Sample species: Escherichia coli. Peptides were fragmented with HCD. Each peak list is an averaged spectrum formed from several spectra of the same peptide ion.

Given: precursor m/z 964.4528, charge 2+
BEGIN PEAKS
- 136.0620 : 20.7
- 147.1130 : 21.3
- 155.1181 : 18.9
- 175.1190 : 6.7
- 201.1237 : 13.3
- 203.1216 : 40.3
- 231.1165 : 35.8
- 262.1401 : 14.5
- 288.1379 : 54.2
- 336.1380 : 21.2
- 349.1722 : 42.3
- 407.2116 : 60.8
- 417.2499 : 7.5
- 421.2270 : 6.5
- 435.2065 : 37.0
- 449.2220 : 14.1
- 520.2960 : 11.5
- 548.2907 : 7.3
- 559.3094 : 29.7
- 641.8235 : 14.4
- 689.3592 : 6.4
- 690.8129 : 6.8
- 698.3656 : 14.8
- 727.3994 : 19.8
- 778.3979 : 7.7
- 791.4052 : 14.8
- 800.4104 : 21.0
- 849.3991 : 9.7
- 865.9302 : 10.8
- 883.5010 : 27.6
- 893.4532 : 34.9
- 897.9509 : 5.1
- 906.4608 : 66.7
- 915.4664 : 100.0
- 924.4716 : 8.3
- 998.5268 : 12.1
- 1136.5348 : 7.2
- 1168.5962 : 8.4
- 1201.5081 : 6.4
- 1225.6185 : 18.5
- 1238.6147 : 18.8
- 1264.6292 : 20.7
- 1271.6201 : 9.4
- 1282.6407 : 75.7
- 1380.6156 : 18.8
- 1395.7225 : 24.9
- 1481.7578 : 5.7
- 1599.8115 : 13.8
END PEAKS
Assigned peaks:
- y1+, 147.11
- y2+, 262.14
- y3+, 349.17
- y5+, 559.31
- y7+, 727.40
- y8+, 883.50
- y9+, 998.53
- y13+, 1380.62
- y13++, 690.81
- y16++, 849.40
- b2+, 231.12
- b3+, 288.14
- b4+, 435.21
- b5+, 548.29
- b11+, 1201.51
- y11-H3PO4+, 1168.60
- y12-H3PO4+, 1225.62
- y13-H3PO4+, 1282.64
- y13-H3PO4++, 641.82
- y14-H3PO4+, 1395.72
- y14-H3PO4++, 698.37
- y16-H3PO4+, 1599.81
- y16-H3PO4++, 800.41
- y17-H3PO4++, 865.93
- b13-H3PO4+, 1271.62
- b15-H3PO4+, 1481.76
- a2+, 203.12
- a4+, 407.21
- a5+, 520.30
- p-H3PO4++, 915.47
- internal IS, 201.12
- internal MGF, 336.14
- internal MGFI, 449.22
Putative peptide: VMGFIGGTS(ph)DRPAPISDK (probable); or VMGFIGGT(ph)SDRPAPISDK (unlikely)
Calculated mass: 1926.8911 Da
Bond coverage: 11 of 17
From protein: Transcription termination/antitermination protein NusG (nusG, P0AFG0)
Protein positions: 89-106
Organism: Escherichia coli
Residues whose order the peaks leave open: V1-M2, G6-S9, P12-A13, P14-I15